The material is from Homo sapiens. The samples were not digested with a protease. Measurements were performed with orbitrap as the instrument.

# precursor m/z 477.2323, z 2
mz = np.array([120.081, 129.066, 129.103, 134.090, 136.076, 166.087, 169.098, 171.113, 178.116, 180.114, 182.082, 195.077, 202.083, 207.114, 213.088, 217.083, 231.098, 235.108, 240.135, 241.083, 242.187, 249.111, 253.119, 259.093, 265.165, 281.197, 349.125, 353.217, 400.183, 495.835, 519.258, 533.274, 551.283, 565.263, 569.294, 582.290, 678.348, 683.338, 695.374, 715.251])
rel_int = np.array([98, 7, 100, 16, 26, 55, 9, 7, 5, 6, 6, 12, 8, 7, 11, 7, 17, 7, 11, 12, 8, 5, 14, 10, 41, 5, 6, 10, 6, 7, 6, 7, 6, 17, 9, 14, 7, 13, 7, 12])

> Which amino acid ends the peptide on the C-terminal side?
F (phenylalanine).

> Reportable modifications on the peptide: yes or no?
No, none.

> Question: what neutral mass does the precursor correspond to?
Result 952.450 Da; calc: (m/z − 1.00728) × 2.

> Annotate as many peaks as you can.
y1 +F	166.087
y2 +S	253.119
y5 +KSN	582.290
y6 +I	695.374
b2 +EE	259.093
y2-18	235.108
y5-17	565.263
y6-17	678.348
b2-18	241.083
b5-18	569.294
b6-18	683.338
a2	231.098
internal-SN	202.083
internal-IK	242.187
imm F	120.081

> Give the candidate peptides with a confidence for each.
EEIKSNSF (99%)